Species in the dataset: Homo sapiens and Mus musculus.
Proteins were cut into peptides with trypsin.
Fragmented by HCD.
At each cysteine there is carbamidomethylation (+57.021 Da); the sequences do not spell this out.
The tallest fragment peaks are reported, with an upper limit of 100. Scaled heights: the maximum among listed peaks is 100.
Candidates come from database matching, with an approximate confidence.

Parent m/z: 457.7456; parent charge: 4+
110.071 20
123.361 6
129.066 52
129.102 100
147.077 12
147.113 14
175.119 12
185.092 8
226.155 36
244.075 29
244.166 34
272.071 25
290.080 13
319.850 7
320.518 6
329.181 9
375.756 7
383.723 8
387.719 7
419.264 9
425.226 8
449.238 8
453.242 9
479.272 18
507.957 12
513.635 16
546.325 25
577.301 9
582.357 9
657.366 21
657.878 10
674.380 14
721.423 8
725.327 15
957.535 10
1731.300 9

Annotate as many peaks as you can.
147.113: y1 +K, 244.166: y2 +P, 546.325: y5 +SSK, 674.380: y6 +Q, 957.535: y9 +PSV, 479.272: y9++, 319.850: y9+++, 721.423: y13++, 513.635: y14+++ +P, 290.080: b2 +EC, 129.102: y1-H2O, 226.155: y2-H2O, 329.181: y6-NH3++, 272.071: b2-H2O, 725.327: b6-H2O, 453.242: p-H2O++++, 582.357: int PKVEK

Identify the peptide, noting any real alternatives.
ECPKVEKPSVQSSKPK (99%)